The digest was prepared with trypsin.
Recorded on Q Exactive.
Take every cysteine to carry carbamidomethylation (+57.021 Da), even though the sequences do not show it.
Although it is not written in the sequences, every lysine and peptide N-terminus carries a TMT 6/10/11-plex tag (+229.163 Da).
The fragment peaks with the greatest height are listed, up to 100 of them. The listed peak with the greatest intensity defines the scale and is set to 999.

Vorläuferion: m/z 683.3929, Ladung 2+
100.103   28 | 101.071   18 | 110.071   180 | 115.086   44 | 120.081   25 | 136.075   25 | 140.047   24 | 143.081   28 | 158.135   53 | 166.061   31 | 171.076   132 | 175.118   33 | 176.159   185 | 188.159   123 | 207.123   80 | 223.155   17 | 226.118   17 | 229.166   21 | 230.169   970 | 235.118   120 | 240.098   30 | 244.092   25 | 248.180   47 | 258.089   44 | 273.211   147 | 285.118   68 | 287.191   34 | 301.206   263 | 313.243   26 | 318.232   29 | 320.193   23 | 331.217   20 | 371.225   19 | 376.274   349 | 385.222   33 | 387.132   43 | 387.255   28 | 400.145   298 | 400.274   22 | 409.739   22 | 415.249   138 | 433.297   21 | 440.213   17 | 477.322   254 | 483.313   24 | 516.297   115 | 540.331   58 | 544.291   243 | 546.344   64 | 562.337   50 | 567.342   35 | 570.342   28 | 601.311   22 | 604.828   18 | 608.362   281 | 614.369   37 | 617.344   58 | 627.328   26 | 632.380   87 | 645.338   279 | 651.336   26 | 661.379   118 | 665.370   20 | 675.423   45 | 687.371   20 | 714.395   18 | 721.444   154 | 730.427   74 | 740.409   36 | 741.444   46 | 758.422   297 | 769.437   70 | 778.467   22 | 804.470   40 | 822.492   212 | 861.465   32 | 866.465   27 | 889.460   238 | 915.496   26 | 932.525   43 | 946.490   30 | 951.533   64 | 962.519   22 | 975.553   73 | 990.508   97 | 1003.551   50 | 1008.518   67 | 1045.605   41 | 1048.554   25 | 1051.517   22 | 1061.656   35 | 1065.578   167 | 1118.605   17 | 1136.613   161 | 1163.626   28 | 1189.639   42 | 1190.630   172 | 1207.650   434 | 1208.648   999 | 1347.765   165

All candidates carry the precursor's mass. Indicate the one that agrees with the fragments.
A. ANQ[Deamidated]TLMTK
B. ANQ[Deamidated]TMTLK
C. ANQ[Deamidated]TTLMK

Answer: A
Counting the matched b and y ions gives 14 for A, 10 for B and 10 for C.

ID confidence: 0.99
Peak identities: 230.169 [cleaved tag], 273.211 [a1], 301.206 [b1], 376.274 [y1], 387.255 [a2], 415.249 [b2], 477.322 [y2], 516.297 [a3], 544.291 [b3], 608.362 [y3], 617.344 [a4], 627.328 [b4-18], 645.338 [b4], 721.444 [y4], 730.427 [a5], 740.409 [b5-18], 758.422 [b5], 822.492 [y5], 861.465 [a6], 889.460 [b6], 951.533 [y6], 962.519 [a7], 990.508 [b7], 1048.554 [y7-17], 1065.578 [y7]